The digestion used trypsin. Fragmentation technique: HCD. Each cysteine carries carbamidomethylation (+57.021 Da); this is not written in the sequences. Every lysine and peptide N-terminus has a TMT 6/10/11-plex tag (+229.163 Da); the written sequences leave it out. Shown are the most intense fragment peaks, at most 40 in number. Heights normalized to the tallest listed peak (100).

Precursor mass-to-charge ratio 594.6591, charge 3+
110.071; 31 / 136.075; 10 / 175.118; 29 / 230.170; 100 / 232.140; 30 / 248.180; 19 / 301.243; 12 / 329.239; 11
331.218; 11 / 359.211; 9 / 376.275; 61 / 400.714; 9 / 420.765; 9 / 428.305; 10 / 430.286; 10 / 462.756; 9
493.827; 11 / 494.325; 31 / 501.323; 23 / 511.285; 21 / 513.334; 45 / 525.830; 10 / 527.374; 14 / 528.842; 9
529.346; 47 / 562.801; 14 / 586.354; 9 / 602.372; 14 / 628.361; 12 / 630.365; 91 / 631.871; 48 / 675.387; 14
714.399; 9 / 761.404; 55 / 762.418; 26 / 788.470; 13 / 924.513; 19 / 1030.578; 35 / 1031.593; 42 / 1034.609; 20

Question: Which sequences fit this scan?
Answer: TVAEMPPAQDHK
Posterior probability: 99%

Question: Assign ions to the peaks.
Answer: whole tag = 230.170, b4 = 630.365, y1 = 376.275, b5 = 761.404, y2 = 513.334, H immonium = 110.071, b3 = 501.323, y7 2+ = 511.285, y6 = 924.513, a4 = 602.372, y3 = 628.361, b1 = 331.218, b2 = 430.286, y6 2+ = 462.756

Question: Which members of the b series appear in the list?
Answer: b1, b2, b3, b4 and b5.

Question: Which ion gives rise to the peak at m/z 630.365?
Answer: For m/z 630.365, the assignment is b4: the first 4 residues (TVAE), charge 1+.